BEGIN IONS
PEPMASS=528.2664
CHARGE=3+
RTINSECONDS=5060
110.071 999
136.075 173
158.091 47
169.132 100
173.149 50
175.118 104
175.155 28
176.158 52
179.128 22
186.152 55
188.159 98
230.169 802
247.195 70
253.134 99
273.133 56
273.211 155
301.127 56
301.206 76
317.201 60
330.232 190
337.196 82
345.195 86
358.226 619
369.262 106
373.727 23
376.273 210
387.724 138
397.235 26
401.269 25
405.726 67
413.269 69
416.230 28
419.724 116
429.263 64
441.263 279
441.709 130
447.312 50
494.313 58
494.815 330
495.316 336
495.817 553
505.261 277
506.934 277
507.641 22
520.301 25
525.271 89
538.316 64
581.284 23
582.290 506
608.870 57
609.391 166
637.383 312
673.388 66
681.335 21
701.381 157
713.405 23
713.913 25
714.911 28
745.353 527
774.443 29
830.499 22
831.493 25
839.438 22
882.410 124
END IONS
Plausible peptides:
1. [TMT6plex]-QM[Oxidation]PVHYGC[Methylthio]K[TMT6plex] (very high)
Modifications: a TMT 6/10/11-plex tag on the N-terminus, oxidation on M2, methylthio (MMTS) blocking on C8 and a TMT 6/10/11-plex tag on K9
Molecular formula: C63[13C]8H113N15[15N]2O17S3
Monoisotopic mass: 1581.7872 Da
Matched intensity: 63%
Residues whose order the peaks leave open: P3-V4
Peak identities:
- y1, 376.273
- y2, 525.271
- y3, 582.290
- y4, 745.353
- y5, 882.410
- y5^2+, 441.709
- b1, 358.226
- b2, 505.261
- b4, 701.381
- b5^2+, 419.724
- b2-CH4SO, 441.263
- b3-CH4SO, 538.316
- b4-CH4SO, 637.383
- b5-CH4SO, 774.443
- a1, 330.232
- a4, 673.388
- precursor-CH4SO^3+, 506.934
- int HY-CO, 273.133
- int HY, 301.127
- immonium H, 110.071
- immonium Y, 136.075
- intact tag, 230.169

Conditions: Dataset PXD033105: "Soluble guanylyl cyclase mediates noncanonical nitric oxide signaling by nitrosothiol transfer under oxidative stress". Species in the dataset: Mus musculus and Rattus norvegicus. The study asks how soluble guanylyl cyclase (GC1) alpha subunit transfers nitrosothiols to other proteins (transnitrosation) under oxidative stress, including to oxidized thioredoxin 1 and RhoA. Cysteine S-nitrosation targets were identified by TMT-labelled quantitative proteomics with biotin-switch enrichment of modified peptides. Enzyme: trypsin. Run on Q Exactive HF.